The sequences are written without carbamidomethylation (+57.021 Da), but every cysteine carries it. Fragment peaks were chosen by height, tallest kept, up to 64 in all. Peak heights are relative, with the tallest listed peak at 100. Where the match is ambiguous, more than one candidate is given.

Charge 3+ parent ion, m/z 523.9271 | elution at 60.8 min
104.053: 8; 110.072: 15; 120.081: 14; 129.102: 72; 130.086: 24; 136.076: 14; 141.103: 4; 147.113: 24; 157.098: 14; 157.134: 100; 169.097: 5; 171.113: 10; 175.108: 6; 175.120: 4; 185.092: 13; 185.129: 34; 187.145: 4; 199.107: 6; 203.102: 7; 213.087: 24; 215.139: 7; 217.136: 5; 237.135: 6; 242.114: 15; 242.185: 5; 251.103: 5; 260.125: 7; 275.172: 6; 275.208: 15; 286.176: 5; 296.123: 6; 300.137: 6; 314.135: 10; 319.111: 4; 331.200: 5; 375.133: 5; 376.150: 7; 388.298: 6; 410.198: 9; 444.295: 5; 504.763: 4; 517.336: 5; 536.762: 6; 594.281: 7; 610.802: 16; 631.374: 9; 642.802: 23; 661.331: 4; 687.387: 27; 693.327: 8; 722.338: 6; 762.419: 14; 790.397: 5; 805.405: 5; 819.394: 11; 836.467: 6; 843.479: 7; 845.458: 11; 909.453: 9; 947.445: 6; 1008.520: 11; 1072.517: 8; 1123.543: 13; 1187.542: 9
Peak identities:
147.113  y1 +K
275.208  y2 +K
517.336  y4 +EL
631.374  y5 +N
762.419  y6 +M
909.453  y7 +M(ox)
1072.517  y8 +Y
536.762  y8^2
1187.542  y9 +D
594.281  y9^2
642.802  y10^2 +P
693.327  y11^2 +T
185.129  b2 +AI
286.176  b3 +T
129.102  y1-18
130.086  y1-17
845.458  y7-64
1008.520  y8-64
504.763  y8-64^2
1123.543  y9-64
610.802  y10-64^2
661.331  y11-64^2
157.134  a2
171.113  internal TP-28
185.092  internal PD-28
187.145  internal IT-28
199.107  internal TP
213.087  internal PD
215.139  internal IT
242.185  internal LK
296.123  internal TPD-18
314.135  internal TPD
375.133  internal MNE
376.150  internal PDY
104.053  Imm-M
136.076  Imm-Y
Candidate: AITPDYM(ox)MNELKK
Conf.: 0.95
Competing matches: -
Mods: oxidation on M7 | Elemental formula: C68H112N16O22S2 | Cleavages seen: 10 of 12 | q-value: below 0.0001 | Order not fixed by the main ion series: A1-I2, E10-L11

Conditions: Derived from Helicobacter cinaedi CCUG 18818 = ATCC BAA-847. Sample details: strain: ATCC BAA-847. The protease used was trypsin. The mass spectrometer used for acquisition was Q Exactive HF.